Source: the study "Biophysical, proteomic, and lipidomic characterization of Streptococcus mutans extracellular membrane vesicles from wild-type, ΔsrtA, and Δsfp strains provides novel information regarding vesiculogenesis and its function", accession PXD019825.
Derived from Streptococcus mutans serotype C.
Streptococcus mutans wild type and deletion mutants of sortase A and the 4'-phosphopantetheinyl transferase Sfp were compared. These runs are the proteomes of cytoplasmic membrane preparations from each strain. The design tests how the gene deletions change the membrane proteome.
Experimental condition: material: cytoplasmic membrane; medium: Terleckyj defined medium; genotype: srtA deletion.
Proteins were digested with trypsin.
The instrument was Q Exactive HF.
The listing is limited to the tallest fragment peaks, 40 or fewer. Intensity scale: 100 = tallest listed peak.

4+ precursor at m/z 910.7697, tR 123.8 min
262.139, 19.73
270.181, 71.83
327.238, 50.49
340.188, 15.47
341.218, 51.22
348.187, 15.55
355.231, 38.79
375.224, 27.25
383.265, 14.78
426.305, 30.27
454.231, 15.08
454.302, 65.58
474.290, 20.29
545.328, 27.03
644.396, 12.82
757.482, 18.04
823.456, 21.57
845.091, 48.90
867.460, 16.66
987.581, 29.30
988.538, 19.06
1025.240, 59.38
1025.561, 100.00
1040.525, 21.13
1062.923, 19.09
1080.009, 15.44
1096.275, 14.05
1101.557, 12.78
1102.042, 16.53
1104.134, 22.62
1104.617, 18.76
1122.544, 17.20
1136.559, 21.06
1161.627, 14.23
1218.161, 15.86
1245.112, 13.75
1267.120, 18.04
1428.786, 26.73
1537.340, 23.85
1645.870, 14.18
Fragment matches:
262.14,y2 +DK
375.22,y3 +L
474.29,y4 +V
545.33,y5 +A
644.40,y6 +V
757.48,y7 +L
987.58,y9 +TE
1428.79,y14
1104.13,y22++
1161.63,y23++ +D
1218.16,y24++ +L
1537.34,y30++
1025.24,y30+++
1062.92,y31+++ +I
355.23,b4
454.30,b5 +V
327.24,a4
426.31,a5
270.18,int(GLV)
340.19,int(IPE)
383.27,int(IGLV)
454.23,int(PELN)
Peptide matches: {"AIGLVIPELNGKLDGAAQRVPVPTGSVTELVAVLDK": "90%"}
Chemical formula: C163H279N43O50
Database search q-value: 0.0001
Protein match: Glyceraldehyde-3-phosphate dehydrogenase (gapC, Q8DVV3)
Residues: 218-253
Protein's organism: Streptococcus mutans
Measured neutral mass: 3639.050 Da
Order taken from the database: A1-L4, P7-K12, G15-V22, P23-V27, T28-E29, D35-K36